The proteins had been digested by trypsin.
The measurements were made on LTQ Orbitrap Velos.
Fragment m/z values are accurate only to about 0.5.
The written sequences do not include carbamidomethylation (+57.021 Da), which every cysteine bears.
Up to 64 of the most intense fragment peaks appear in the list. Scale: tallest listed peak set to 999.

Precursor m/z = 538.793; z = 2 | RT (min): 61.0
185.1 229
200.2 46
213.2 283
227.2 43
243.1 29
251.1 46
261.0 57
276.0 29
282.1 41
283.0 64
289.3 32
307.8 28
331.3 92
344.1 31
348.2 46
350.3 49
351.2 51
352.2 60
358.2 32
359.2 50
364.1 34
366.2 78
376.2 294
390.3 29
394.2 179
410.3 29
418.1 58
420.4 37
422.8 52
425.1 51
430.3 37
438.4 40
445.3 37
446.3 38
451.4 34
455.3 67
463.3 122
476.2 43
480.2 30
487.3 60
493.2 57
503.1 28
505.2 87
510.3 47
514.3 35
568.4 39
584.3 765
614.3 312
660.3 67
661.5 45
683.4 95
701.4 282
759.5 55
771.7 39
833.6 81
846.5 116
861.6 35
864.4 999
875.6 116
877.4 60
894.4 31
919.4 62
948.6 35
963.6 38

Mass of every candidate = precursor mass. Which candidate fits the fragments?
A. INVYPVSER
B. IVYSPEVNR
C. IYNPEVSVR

B fits best.

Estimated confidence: secure
Identified fragments: 864.4 = y7+; 614.3 = y5+; 376.2 = b3+; 213.2 = b2+; 701.4 = y6+; 185.1 = a2+; 463.3 = b4+; 683.4 = y6-H2O+; 348.2 = a3+; 963.6 = y8+; 445.3 = b4-H2O+; 358.2 = b3-H2O+; 289.3 = y2+